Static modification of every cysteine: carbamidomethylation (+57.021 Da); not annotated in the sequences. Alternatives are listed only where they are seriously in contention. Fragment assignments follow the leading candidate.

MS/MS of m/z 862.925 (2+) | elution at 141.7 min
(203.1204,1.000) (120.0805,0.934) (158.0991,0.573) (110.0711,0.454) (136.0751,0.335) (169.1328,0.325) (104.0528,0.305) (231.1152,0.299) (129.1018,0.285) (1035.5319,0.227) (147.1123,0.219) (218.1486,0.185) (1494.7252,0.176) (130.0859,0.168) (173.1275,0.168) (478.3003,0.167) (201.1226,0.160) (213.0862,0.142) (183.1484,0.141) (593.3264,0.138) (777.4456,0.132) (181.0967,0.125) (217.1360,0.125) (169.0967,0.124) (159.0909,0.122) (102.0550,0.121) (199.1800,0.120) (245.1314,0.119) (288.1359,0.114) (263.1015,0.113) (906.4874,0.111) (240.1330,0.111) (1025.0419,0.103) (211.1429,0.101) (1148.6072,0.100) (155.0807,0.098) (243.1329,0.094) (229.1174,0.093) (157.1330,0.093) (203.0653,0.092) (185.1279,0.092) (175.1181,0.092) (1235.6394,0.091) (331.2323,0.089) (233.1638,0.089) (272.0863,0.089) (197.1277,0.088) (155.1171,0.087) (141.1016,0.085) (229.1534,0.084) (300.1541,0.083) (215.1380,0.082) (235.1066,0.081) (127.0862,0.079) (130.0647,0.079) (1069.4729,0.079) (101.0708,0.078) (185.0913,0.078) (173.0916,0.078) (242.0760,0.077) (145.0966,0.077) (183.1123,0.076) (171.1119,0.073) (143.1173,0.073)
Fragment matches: 147.1123 (y1 +K) | 218.1486 (y2 +A) | 331.2323 (y3 +L) | 478.3003 (y4 +F) | 593.3264 (y5 +D) | 777.4456 (y7 +AI) | 906.4874 (y8 +E) | 1035.5319 (y9 +E) | 1148.6072 (y10 +L) | 1235.6394 (y11 +S) | 1494.7252 (y14 +GSD) | 231.1152 (b2 +MV) | 288.1359 (b3 +G) | 129.1018 (y1-H2O) | 130.0859 (y1-NH3) | 201.1226 (y2-NH3) | 203.1204 (a2) | 157.1330 (internal AI-CO) | 185.1279 (internal AI) | 203.0653 (internal SD) | 215.1380 (internal LE-CO) | 229.1174 (internal ID) | 235.1066 (internal DF-CO) | 243.1329 (internal LE) | 263.1015 (internal DF) | 300.1541 (internal AID) | 102.0550 (imm. E) | 104.0528 (imm. M) | 120.0805 (imm. F)
Assignment: MVGSDSLEEAIDFLAK
Assignment confidence: 99%
Other possibilities: nothing close
Molecular formula: C75H121N17O27S; Calculated mass: 1723.8339 Da; Matched intensity: 55%; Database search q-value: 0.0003; Protein: Carboxypeptidase Q (Bm9816, A0A1U7F0Y6); Protein's organism: Brugia malayi; Order not shown by the fragments: M1-V2, S4-D5, A10-I11

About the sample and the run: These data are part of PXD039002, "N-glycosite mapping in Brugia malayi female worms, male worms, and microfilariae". Origin (species): Brugia malayi. The sample: material: microfilariae; time: microfilariae; treatment: PNGase F deglycosylation in 18O water; extract: total tryptic peptides (no enrichment). Proteolysis: trypsin. For these measurements the instrument was Q Exactive and fragmentation was done by HCD.